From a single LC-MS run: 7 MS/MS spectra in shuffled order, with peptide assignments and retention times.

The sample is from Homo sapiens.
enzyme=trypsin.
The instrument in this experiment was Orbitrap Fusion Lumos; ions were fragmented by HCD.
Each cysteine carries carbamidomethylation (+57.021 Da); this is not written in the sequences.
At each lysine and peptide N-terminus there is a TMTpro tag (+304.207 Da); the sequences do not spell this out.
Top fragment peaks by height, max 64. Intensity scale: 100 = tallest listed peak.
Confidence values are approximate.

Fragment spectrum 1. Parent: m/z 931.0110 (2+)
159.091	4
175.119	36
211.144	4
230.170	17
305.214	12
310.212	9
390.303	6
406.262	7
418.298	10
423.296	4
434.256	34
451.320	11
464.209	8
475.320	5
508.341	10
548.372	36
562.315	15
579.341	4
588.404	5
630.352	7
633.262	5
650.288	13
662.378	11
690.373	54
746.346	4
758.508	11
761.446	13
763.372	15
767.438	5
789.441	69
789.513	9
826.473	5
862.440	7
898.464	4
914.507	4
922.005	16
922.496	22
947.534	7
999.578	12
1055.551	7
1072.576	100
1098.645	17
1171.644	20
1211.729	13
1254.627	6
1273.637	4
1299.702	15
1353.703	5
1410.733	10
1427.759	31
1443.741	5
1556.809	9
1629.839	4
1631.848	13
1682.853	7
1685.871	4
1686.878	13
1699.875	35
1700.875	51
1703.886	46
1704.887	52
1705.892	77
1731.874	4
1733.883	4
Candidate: EQQVPLVLWSSDR
Certainty: 99%
Fragment annotation: 159.091 -> immonium W, 175.119 -> y1+, 211.144 -> internal PL, 305.214 -> cleaved tag, 310.212 -> internal VPL, 406.262 -> a1+, 423.296 -> internal PLVL, 434.256 -> b1+, 464.209 -> y4+, 562.315 -> b2+, 633.262 -> y5-NH3+, 650.288 -> y5+, 662.378 -> a3+, 690.373 -> b3+, 746.346 -> y6-NH3+, 761.446 -> a4+, 763.372 -> y6+, 789.441 -> b4+, 862.440 -> y7+, 922.005 -> p-H2O++, 922.496 -> p-NH3++, 999.578 -> b6+, 1055.551 -> y9-NH3+, 1072.576 -> y9+, 1098.645 -> b7+, 1171.644 -> y10+, 1211.729 -> b8+, 1299.702 -> y11+, 1410.733 -> y12-NH3+, 1427.759 -> y12+
Eluted at 100.8 min

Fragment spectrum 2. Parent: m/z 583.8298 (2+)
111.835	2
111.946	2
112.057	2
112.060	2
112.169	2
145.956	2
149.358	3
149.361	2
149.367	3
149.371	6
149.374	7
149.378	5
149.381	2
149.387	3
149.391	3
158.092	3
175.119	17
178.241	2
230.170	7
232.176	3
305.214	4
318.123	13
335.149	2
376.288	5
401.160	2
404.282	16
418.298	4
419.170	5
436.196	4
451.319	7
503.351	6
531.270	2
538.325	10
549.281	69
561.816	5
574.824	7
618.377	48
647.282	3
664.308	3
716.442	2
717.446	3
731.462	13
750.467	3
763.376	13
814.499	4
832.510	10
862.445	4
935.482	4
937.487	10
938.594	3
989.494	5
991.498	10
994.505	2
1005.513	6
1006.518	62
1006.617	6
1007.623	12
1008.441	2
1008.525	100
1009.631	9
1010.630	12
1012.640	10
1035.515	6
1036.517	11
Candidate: VVDLTCR
Certainty: 99%
Fragment annotation: 158.092 -> y1-NH3+, 175.119 -> y1+, 305.214 -> cleaved tag, 318.123 -> y2-NH3+, 335.149 -> y2+, 376.288 -> a1+, 404.282 -> b1+, 419.170 -> y3-NH3+, 436.196 -> y3+, 503.351 -> b2+, 531.270 -> y4-H2O+, 549.281 -> y4+, 574.824 -> p-H2O++, 618.377 -> b3+, 647.282 -> y5-NH3+, 664.308 -> y5+, 731.462 -> b4+, 763.376 -> y6+, 814.499 -> b5-H2O+, 832.510 -> b5+
Eluted at 61.0 min

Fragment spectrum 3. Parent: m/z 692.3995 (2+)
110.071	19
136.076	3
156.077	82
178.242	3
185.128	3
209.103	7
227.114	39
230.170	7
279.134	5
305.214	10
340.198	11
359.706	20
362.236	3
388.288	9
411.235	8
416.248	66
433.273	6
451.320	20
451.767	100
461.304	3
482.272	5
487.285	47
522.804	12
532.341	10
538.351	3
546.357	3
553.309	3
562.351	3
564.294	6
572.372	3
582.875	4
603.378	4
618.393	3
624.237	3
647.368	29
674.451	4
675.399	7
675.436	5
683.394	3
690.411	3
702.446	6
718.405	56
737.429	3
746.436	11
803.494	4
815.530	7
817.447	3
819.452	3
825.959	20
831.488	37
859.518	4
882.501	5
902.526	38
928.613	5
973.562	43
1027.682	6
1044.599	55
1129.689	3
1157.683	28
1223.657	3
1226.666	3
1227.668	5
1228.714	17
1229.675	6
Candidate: GAVDALAAALAH
Certainty: 99%
Fragment annotation: 110.071 -> immonium H, 156.077 -> y1+, 185.128 -> internal AL, 209.103 -> y2-H2O+, 227.114 -> y2+, 305.214 -> cleaved tag, 340.198 -> y3+, 362.236 -> b1+, 411.235 -> y4+, 433.273 -> b2+, 482.272 -> y5+, 532.341 -> b3+, 553.309 -> y6+, 647.368 -> b4+, 683.394 -> p-H2O++, 690.411 -> a5+, 718.405 -> b5+, 737.429 -> y8+, 803.494 -> a6+, 831.488 -> b6+, 902.526 -> b7+, 973.562 -> b8+, 1044.599 -> b9+, 1129.689 -> a10+, 1157.683 -> b10+, 1228.714 -> b11+
Eluted at 105.2 min

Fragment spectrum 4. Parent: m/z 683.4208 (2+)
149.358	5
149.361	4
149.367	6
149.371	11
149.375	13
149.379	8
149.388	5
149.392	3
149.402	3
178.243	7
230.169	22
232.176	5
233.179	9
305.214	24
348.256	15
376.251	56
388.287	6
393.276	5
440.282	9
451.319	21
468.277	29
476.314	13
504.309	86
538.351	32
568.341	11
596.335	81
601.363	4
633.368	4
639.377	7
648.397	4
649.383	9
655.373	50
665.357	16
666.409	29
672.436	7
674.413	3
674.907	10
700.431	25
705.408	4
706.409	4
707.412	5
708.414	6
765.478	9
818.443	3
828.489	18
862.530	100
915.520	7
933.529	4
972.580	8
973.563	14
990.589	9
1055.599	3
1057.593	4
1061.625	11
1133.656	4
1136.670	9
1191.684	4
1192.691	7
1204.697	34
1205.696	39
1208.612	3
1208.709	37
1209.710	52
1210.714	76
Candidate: AQPVQSK
Certainty: 99%
Fragment annotation: 305.214 -> cleaved tag, 348.256 -> a1+, 376.251 -> b1+, 451.319 -> y1+, 476.314 -> a2+, 504.309 -> b2+, 538.351 -> y2+, 601.363 -> b3+, 648.397 -> y3-H2O+, 649.383 -> y3-NH3+, 666.409 -> y3+, 672.436 -> a4+, 674.413 -> p-H2O++, 674.907 -> p-NH3++, 700.431 -> b4+, 765.478 -> y4+, 828.489 -> b5+, 862.530 -> y5+, 915.520 -> b6+, 972.580 -> y6-H2O+, 973.563 -> y6-NH3+, 990.589 -> y6+
Eluted at 39.0 min

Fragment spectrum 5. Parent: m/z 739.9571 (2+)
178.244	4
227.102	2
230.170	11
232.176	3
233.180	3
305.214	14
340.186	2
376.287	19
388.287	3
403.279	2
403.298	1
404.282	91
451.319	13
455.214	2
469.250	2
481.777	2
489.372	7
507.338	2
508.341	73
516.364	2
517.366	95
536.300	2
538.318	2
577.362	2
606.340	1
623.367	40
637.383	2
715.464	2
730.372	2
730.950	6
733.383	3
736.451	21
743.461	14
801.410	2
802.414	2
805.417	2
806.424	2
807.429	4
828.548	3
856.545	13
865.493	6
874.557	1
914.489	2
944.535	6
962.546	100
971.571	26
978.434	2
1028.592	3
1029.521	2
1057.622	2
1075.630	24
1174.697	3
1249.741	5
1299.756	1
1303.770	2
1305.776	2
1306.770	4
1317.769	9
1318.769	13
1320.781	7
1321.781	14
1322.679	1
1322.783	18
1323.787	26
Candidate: VIPELN(deam)GK
Certainty: 99%
Fragment annotation: 227.102 -> internal PE, 305.214 -> cleaved tag, 340.186 -> internal IPE, 376.287 -> a1+, 404.282 -> b1+, 451.319 -> y1+, 455.214 -> internal PELN(deam), 481.777 -> y6++, 489.372 -> a2+, 508.341 -> y2+, 517.366 -> b2+, 538.318 -> y7++, 606.340 -> y3-NH3+, 623.367 -> y3+, 715.464 -> a4+, 730.950 -> p-H2O++, 736.451 -> y4+, 743.461 -> b4+, 828.548 -> a5+, 856.545 -> b5+, 865.493 -> y5+, 944.535 -> y6-H2O+, 962.546 -> y6+, 971.571 -> b6+, 1028.592 -> b7+, 1057.622 -> y7-H2O+, 1075.630 -> y7+
Eluted at 89.0 min

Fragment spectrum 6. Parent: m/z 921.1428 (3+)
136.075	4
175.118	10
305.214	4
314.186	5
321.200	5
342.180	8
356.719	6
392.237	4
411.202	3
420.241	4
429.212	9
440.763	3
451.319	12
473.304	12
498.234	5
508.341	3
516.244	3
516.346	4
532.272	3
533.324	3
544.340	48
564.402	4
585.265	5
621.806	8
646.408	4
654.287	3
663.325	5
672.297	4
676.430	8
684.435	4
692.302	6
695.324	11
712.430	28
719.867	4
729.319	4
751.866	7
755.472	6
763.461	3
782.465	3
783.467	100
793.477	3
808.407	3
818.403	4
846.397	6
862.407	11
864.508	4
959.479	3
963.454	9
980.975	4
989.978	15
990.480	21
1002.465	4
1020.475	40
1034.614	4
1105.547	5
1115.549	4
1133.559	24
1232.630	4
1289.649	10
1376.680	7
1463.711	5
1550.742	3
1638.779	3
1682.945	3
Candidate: PAAPAAPPFSSSSGVLGTGLCELDR
Certainty: 99%
Fragment annotation: 175.118 -> y1+, 305.214 -> cleaved tag, 342.180 -> internal PPF, 429.212 -> internal PPFS, 473.304 -> b2+, 516.244 -> internal LCEL, 516.346 -> a3+, 532.272 -> y4+, 544.340 -> b3+, 684.435 -> a5+, 692.302 -> y5+, 712.430 -> b5+, 755.472 -> a6+, 783.467 -> b6+, 862.407 -> y7+, 963.454 -> y8+, 980.975 -> y19-H2O++, 989.978 -> y19++, 990.480 -> y19++ isotope, 1002.465 -> y9-H2O+, 1020.475 -> y9+, 1115.549 -> y10-H2O+, 1133.559 -> y10+, 1232.630 -> y11+, 1289.649 -> y12+, 1376.680 -> y13+, 1463.711 -> y14+, 1550.742 -> y15+
Eluted at 113.6 min

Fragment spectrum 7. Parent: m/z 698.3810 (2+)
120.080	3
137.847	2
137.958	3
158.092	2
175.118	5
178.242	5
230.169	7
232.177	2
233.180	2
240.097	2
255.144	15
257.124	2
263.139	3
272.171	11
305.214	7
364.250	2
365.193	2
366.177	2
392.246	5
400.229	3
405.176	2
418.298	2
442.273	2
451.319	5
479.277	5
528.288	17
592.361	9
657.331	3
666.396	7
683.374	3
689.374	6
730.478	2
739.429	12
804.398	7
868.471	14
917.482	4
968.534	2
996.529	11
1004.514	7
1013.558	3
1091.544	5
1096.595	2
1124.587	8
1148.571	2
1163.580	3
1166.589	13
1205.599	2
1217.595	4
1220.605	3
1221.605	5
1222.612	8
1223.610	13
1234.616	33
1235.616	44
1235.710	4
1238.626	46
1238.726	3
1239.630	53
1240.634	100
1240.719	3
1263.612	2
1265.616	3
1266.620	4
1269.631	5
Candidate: SSLFEQQPR
Certainty: 99%
Fragment annotation: 120.080 -> immonium F, 158.092 -> y1-NH3+, 175.118 -> y1+, 255.144 -> y2-NH3+, 272.171 -> y2+, 305.214 -> cleaved tag, 364.250 -> a1+, 392.246 -> b1+, 400.229 -> y3+, 405.176 -> internal FEQ, 479.277 -> b2+, 528.288 -> y4+, 592.361 -> b3+, 657.331 -> y5+, 689.374 -> p-H2O++, 739.429 -> b4+, 804.398 -> y6+, 868.471 -> b5+, 917.482 -> y7+, 968.534 -> a6+, 996.529 -> b6+, 1004.514 -> y8+, 1096.595 -> a7+, 1124.587 -> b7+
Eluted at 58.3 min